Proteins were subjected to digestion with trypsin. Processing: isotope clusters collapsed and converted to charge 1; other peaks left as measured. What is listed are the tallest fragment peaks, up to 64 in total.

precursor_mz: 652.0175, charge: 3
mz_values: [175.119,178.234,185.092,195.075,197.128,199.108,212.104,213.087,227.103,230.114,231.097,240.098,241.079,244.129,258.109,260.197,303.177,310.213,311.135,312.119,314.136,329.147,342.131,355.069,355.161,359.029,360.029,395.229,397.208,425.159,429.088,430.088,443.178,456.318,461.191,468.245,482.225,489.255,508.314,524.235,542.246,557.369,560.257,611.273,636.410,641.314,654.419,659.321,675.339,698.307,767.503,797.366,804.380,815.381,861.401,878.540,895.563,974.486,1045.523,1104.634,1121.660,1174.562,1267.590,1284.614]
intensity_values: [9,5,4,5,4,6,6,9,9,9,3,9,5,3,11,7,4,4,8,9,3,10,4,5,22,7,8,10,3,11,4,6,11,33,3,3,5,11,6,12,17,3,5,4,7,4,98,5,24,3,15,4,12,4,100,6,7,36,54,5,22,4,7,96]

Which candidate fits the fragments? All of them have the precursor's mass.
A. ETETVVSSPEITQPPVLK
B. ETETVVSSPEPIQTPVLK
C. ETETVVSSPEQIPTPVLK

Answer: C
b and y ions matched to peaks: 8 for A, 9 for B and 11 for C.

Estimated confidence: 0.99
Ion assignments: 213.09 is b2-H2O, 231.10 is b2, 260.20 is y2, 310.21 is int PVL, 314.14 is int SPE, 342.13 is b3-H2O, 355.16 is int PEQ, 395.23 is int PTPV, 443.18 is b4-H2O, 456.32 is y4, 461.19 is b4, 468.25 is int PEQI, 508.31 is int PTPVL, 542.25 is b5-H2O, 557.37 is y5, 560.26 is b5, 636.41 is y6-H2O, 641.31 is b6-H2O, 654.42 is y6, 659.32 is b6, 767.50 is y7, 815.38 is b8-H2O, 878.54 is y8-NH3, 895.56 is y8, 1104.63 is y10-NH3, 1121.66 is y10